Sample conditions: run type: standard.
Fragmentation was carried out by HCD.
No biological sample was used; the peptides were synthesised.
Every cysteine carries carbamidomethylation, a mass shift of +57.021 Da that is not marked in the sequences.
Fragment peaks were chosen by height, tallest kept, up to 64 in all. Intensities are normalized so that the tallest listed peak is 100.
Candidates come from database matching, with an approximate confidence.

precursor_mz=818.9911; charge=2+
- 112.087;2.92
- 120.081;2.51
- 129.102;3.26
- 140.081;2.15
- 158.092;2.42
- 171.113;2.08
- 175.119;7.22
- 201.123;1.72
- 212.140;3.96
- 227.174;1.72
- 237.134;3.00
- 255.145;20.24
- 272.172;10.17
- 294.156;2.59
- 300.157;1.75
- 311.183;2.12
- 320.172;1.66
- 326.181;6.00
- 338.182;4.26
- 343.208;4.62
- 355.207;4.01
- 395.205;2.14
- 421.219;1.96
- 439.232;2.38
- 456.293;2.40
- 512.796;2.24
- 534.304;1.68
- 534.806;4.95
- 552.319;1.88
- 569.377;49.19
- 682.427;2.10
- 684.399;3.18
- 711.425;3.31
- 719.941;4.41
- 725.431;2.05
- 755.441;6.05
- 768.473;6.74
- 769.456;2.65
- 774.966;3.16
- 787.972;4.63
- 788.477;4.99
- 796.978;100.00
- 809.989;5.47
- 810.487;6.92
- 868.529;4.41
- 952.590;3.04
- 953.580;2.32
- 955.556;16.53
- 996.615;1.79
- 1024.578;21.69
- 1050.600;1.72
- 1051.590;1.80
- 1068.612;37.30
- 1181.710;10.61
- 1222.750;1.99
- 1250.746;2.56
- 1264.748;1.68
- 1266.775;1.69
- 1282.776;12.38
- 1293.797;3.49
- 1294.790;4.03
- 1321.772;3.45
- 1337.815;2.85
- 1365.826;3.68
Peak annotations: 175.119 -> y_1 +R; 272.172 -> y_2 +P; 343.208 -> y_3 +A; 456.293 -> y_4 +L; 569.377 -> y_5 +I; 684.399 -> y_6 +D; 755.441 -> y_7 +A; 868.529 -> y_8 +I; 955.556 -> y_9 +S; 1282.776 -> y_12 +TLL; 719.941 -> y_13 2+ +R; 768.473 -> y_14 2+ +P; 355.207 -> b_3 +TPR; 682.427 -> b_6 +TLL; 769.456 -> b_7 +S; 953.580 -> b_9 +IA; 1068.612 -> b_10 +D; 534.806 -> b_10 2+; 1294.790 -> b_12 +IL; 1365.826 -> b_13 +A; 158.092 -> y_1-NH3; 255.145 -> y_2-NH3; 326.181 -> y_3-NH3; 1264.748 -> y_12-H2O; 711.425 -> y_13-NH3 2+; 338.182 -> b_3-NH3; 439.232 -> b_4-NH3; 552.319 -> b_5-NH3; 1050.600 -> b_10-H2O; 1051.590 -> b_10-NH3; 171.113 -> a_2; 1266.775 -> a_12; 1337.815 -> a_13; 809.989 -> parent-H2O 2+; 810.487 -> parent-NH3 2+; 201.123 -> int LS; 227.174 -> int LL; 300.157 -> int IAD; 112.087 -> immonium R-NH3
Peptide matches: {"TPRTLLSIADILAPR": "very strong"}
Formula: C73H129N21O21
Mass error: +0.3 ppm
Matched intensity: 58%
Measured neutral mass: 1635.968 Da
Order not shown by the fragments: T4-L6